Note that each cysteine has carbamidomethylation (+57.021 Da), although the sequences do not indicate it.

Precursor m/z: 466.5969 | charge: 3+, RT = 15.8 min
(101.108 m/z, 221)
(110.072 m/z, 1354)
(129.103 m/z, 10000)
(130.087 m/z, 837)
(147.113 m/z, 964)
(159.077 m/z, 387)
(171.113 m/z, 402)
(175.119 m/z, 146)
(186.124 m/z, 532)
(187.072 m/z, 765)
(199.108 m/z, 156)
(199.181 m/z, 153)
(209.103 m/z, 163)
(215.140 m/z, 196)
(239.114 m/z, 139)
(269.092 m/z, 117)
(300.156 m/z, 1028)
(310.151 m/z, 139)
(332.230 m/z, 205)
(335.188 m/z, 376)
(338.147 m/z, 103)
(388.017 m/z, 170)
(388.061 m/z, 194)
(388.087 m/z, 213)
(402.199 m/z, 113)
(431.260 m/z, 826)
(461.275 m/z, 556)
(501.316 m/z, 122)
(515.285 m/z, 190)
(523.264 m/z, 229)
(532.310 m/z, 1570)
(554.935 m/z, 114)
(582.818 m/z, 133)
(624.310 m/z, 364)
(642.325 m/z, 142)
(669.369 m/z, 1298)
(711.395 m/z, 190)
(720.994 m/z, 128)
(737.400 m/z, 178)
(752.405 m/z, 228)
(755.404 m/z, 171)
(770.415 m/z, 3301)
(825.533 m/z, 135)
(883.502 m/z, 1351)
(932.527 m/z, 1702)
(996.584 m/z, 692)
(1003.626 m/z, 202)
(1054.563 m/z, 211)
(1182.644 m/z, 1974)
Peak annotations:
101.108,K immonium
110.072,H immonium
129.103,y1-H2O+
130.087,y1-NH3+
147.113,y1+
159.077,internal-GE-CO
186.124,internal-KG
187.072,internal-GE
199.108,b2-NH3+
209.103,internal-HA
215.140,internal-IT
239.114,internal-TH
300.156,internal-GEI
310.151,internal-THA
332.230,y3+
335.188,y6++
338.147,internal-HAE
402.199,b4+
461.275,y4+
515.285,b5+
532.310,y5+
582.818,y11-H2O++
669.369,y6+
752.405,y7-H2O+
770.415,y7+
883.502,y8+
996.584,y9+
1182.644,y11+
Putative peptide: SKGEIITHAEGKK (0.99)
Modifications: none
Monoisotopic mass: 1396.7674 Da
Precursor error: +1.0 ppm
Explained intensity: 83%
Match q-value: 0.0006
Source protein: 5'-nucleotidase SurE (surE, A0A0B7GWE1)
Precursor neutral mass: 1396.769 Da
Residues whose order the peaks leave open: S1-K2, G3-E4, G11-K12

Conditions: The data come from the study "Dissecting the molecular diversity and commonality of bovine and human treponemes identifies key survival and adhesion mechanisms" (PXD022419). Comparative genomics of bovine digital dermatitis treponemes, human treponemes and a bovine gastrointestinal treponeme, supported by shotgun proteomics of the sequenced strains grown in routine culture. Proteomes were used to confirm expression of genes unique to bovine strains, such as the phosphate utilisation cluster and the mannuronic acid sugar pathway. The sample: organism: Treponema phagedenis; material: cell pellet. The peptides result from digestion with trypsin. Source instrument: Q Exactive.